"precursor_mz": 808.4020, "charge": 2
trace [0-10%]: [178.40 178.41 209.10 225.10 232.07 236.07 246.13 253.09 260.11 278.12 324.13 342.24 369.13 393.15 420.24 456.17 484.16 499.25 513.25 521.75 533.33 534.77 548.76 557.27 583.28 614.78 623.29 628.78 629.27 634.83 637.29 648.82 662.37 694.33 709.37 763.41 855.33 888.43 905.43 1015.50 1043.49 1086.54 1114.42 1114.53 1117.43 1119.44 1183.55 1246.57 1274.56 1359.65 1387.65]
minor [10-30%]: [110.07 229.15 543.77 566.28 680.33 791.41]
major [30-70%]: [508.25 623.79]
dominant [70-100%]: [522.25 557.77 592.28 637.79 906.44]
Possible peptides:
1. [TMTpro]-DLEEDHAC[Carbamidomethyl]IPI (high, 99%)
Monoisotopic mass: 1614.7884 Da | Intensity explained: 62% | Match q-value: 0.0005 | From protein: Elongation factor 2 (EEF2, P13639) | Organism: Homo sapiens | Measured neutral mass: 1614.789 Da | Peptide ends: one end was not made by the enzyme | Stretches of unproven order: P10-I11
Explained peaks:
ion	m/z
immonium H	110.07
internal HA	209.10
internal DH-CO	225.10
y2	229.15
internal AC[Carbamidomethyl]	232.07
internal DH	253.09
internal DHA	324.13
y3	342.24
internal HAC[Carbamidomethyl]	369.13
b1	420.24
internal DHAC[Carbamidomethyl]	484.16
b6-H2O++	513.25
b6++	522.25
b2	533.33
b7-H2O++	548.76
b7++	557.77
b8-H2O++	628.78
b8++	637.79
b3	662.37
b9++	694.33
a4	763.41
b4	791.41
b5-H2O	888.43
b5	906.44
a6	1015.50
b6	1043.49
a7	1086.54
b7	1114.53
a8	1246.57
b8	1274.56
a9	1359.65
b9	1387.65

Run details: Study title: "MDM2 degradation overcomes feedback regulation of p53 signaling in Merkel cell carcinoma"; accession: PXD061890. Sample: Homo sapiens. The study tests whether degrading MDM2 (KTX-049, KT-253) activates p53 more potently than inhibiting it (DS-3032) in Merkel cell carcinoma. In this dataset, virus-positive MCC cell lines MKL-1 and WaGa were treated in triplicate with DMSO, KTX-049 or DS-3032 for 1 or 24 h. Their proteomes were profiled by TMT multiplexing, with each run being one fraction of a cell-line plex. Proteolytic enzyme: trypsin. The instrument was Orbitrap Fusion Lumos, and the fragmentation method was HCD.